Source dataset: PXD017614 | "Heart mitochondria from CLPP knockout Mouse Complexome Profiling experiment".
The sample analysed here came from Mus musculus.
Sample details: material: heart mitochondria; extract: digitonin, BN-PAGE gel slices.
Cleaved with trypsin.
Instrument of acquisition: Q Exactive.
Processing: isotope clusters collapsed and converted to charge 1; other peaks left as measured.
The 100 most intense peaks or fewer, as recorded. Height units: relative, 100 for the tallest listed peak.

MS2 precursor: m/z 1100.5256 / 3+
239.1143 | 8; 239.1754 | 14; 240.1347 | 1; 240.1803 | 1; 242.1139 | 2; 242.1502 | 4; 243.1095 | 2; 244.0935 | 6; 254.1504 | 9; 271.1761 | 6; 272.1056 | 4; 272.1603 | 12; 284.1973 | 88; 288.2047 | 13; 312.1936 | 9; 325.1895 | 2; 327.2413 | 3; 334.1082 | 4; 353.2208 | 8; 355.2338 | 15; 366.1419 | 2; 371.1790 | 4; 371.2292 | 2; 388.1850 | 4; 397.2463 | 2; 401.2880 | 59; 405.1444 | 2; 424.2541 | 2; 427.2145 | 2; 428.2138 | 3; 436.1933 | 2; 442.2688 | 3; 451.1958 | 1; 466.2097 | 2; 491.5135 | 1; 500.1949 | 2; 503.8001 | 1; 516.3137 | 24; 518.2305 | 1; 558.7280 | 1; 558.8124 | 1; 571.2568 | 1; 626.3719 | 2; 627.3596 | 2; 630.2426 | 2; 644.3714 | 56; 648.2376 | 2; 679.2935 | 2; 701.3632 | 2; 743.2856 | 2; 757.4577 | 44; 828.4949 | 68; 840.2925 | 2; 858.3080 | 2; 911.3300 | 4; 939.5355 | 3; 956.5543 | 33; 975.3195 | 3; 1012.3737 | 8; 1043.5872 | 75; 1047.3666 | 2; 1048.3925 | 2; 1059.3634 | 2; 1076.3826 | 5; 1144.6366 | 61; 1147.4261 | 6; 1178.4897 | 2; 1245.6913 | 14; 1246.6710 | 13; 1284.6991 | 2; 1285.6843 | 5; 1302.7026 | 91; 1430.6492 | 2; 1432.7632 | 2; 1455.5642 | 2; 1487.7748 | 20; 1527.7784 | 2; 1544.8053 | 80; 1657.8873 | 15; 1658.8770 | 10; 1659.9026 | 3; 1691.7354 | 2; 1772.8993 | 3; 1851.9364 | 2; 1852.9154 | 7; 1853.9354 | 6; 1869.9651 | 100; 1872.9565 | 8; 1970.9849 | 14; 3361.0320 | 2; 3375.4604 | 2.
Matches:
- AVLASM[Oxidation]DNENMHTPDIGGQGTTSQAIQDIIR, probability 55%
- AVLASMDNENM[Oxidation]HTPDIGGQGTTSQAIQDIIR, probability 45%
The peaks do not settle the modification site.
Source protein: Isocitrate dehydrogenase [NAD] subunit gamma 1, mitochondrial (Idh3g, P70404); Observed mass: 3298.555 Da
Marked peaks (top candidate): 1869.9651 y18, 1302.7026 y12, 284.1973 b3, 1544.8053 y15, 1043.5872 y9, 828.4949 y7, 1144.6366 y10, 401.2880 y3, 644.3714 y5, 757.4577 y6, 956.5543 y8, 516.3137 y4, 1487.7748 y14, 1657.8873 y16, 355.2338 b4, 1245.6913 y11, 288.2047 y2, 272.1603 internal LAS, 1658.8770 y16 M+1, 254.1504 internal LAS-H2O, 239.1143 internal HT, 244.0935 internal NE, 271.1761 y2-NH3, 1285.6843 y12-NH3, 388.1850 internal QGTT, 242.1502 internal IQ, 939.5355 y8-NH3, 327.2413 a4, 1772.8993 y17, 442.2688 b5, 428.2138 internal AIQD, 1851.9364 y18-H2O, 243.1095 internal GGQ, 371.2292 internal VLAS, 1527.7784 y15-NH3, 1284.6991 y12-H2O, 424.2541 b5-H2O, 451.1958 internal HTPD